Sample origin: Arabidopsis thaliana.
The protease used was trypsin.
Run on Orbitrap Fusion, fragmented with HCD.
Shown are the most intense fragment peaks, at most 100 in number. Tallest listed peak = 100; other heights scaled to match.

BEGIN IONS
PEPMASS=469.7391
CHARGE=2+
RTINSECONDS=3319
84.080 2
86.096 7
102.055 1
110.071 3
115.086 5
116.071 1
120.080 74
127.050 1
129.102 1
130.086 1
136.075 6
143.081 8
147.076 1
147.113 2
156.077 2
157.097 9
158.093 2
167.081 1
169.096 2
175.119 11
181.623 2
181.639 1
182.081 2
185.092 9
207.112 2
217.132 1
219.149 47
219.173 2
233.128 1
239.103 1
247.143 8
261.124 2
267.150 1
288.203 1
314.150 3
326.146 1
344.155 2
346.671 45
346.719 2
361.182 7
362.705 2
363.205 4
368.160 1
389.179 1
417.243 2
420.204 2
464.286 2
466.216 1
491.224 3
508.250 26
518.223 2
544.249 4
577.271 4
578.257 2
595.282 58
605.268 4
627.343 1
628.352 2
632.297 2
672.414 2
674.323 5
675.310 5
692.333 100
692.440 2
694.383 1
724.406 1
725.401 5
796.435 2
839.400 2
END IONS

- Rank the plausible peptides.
  1) VFPSFGER | 99%

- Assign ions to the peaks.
  y6+ 692.33
immonium F 120.08
y5+ 595.28
a2+ 219.15
y6++ 346.67
y4+ 508.25
y1+ 175.12
PS internal 185.09
PS-CO internal 157.10
b2+ 247.14
y3+ 361.18
y6-NH3+ 675.31
y6-H2O+ 674.32
y5-H2O+ 577.27
y4-NH3+ 491.22
y3-NH3+ 344.16
PSFGE internal 518.22
y5-NH3+ 578.26
y7++ 420.20
y1-NH3+ 158.09
y7+ 839.40
immonium E 102.06
PS-H2O internal 167.08
PSFG internal 389.18

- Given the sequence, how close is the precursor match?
  The deviation from the calculated m/z of 469.7402 is -2.3 ppm.